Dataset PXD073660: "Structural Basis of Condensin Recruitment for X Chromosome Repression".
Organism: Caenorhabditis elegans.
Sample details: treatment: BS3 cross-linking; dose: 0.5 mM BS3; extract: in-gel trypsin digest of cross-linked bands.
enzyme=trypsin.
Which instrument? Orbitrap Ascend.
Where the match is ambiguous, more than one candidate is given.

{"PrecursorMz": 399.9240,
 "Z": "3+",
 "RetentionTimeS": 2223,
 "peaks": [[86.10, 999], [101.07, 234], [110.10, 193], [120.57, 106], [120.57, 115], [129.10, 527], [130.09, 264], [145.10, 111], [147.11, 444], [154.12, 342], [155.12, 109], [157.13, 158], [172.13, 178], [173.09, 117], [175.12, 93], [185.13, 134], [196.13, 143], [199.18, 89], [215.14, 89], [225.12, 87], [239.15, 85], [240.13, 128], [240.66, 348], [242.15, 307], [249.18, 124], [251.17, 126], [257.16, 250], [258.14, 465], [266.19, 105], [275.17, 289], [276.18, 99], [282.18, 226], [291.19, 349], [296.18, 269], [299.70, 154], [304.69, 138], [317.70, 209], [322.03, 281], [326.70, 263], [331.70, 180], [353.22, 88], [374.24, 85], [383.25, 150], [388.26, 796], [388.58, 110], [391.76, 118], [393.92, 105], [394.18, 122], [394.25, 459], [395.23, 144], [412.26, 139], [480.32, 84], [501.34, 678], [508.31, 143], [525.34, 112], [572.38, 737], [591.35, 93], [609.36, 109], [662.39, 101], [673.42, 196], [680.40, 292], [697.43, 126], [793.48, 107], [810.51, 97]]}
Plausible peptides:
- [Delta:H(2)C(2)]-KKELTALLQK, probable, 90%
PTMs: an acetaldehyde adduct on the N-terminus
Theoretical neutral mass: 1196.7493 Da
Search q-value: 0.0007
Taxon: Caenorhabditis elegans
Neutral mass: 1196.750 Da
Stretches of unproven order: K2-E3
Assigned peaks: y1 (147.11), y2 (275.17), y3 (388.26), y4 (501.34), y4^2 (251.17), y5 (572.38), y6 (673.42), b1 (155.12), b3 (412.26), b4 (525.34), b6 (697.43), b7 (810.51), y1-H2O (129.10), y1-NH3 (130.09), y2-H2O (257.16), y2-NH3 (258.14), b2-NH3 (266.19), b3-NH3 (395.23), b4-NH3 (508.31), b5-NH3 (609.36), b5-H2O^2 (304.69), b6-NH3 (680.40), b7-NH3 (793.48), parent-H2O^3 (393.92), parent-NH3^3 (394.25), TA-CO internal (145.10), AL-CO internal (157.13), TA internal (173.09), AL internal (185.13), LT internal (215.14), LQ internal (242.15), imm(L/I) (86.10), imm(Q) (101.07)